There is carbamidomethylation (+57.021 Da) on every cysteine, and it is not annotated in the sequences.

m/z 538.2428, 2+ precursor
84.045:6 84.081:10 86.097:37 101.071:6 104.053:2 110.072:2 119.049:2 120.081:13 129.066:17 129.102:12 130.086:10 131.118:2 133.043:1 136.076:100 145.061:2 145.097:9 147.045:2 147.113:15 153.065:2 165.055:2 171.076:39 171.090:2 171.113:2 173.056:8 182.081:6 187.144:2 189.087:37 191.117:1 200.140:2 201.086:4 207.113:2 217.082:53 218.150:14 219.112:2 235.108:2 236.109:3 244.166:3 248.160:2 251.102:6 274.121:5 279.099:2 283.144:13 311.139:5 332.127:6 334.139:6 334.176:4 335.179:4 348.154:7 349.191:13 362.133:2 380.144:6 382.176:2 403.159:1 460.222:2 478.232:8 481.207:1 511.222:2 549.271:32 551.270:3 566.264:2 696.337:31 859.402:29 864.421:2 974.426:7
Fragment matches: y(1) +K 147.113; y(2) +A 218.150; y(3) +M 349.191; y(4) +E 478.232; y(5) +A 549.271; y(6) +F 696.337; y(7) +Y 859.402; y(8) +D 974.426; b(2) +TD 217.082; b(3) +Y 380.144; y(1)-H2O 129.102; y(1)-NH3 130.086; y(2)-H2O 200.140; y(4)-H2O 460.222; b(3)-H2O 362.133; a(2) 189.087; int FA-CO 191.117; int AE 201.086; int FA 219.112; int DY-CO 251.102; int DY 279.099; int YF-CO 283.144; int YF 311.139; int AEM 332.127; int FAE 348.154; int YFA 382.176; int YFAE 511.222; immonium E-H2O 84.045; immonium K-NH3 84.081; immonium M 104.053; immonium F 120.081; immonium Y 136.076
Match: TDYFAEMAK
Match confidence: 99%
Other contenders: nothing close
Calculated mass: 1074.4692 Da
Precursor mass error: +1.7 ppm
Matched intensity: 71%
Organism: Homo sapiens
Observed mass: 1074.471 Da
Order not fixed by the main ion series: none

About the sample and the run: The sample was taken from Homo sapiens. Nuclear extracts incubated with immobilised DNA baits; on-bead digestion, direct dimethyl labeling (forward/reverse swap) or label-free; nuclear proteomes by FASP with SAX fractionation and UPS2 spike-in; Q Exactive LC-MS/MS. Ion dissociation was performed by HCD.